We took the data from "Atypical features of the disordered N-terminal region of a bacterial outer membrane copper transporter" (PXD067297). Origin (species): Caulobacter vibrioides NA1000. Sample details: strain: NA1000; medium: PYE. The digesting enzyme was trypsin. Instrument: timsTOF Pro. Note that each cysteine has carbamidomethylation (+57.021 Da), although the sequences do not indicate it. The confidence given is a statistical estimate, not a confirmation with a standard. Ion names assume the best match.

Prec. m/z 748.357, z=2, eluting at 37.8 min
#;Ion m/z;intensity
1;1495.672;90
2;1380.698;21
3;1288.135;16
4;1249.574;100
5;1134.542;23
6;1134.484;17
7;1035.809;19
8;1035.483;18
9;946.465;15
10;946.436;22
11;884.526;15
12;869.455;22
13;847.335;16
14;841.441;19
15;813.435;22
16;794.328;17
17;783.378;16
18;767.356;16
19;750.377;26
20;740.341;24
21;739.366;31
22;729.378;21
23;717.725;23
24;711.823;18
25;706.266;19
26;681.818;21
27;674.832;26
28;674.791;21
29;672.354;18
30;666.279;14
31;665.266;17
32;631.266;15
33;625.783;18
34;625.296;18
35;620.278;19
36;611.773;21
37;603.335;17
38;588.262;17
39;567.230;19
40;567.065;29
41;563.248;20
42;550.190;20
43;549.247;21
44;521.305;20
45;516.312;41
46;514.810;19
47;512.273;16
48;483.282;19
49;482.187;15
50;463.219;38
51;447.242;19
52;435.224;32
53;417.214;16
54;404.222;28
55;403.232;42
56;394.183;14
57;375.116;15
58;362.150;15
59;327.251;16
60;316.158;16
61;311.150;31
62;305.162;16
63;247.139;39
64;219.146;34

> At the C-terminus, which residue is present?
Arginine, R.

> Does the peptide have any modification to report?
No modification to report.

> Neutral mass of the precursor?
Take the m/z, subtract 1.00728, multiply what remains by 2, and you get 1494.699 Da.

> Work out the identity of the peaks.
y3 +VER 403.232
y4 +I 516.312
y7 +DEW 946.465
y9 +TS 1134.542
y10 +D 1249.574
y10(2+) 625.296
y11(2+) +V 674.832
b2 +FV 247.139
b4 +DT 463.219
b6 +SD 665.266
b7 +E 794.328
y6-18 813.435
a2 219.146
a4 435.224

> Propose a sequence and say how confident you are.
FVDTSDEWIVER [99%]

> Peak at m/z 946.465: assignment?
That's y7 at m/z 946.465, in other words the last 7 residues (DEWIVER), charge 1+.

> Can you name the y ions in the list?
y3, y4, y7, y9, y10 and y11.

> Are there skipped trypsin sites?
Count: 0.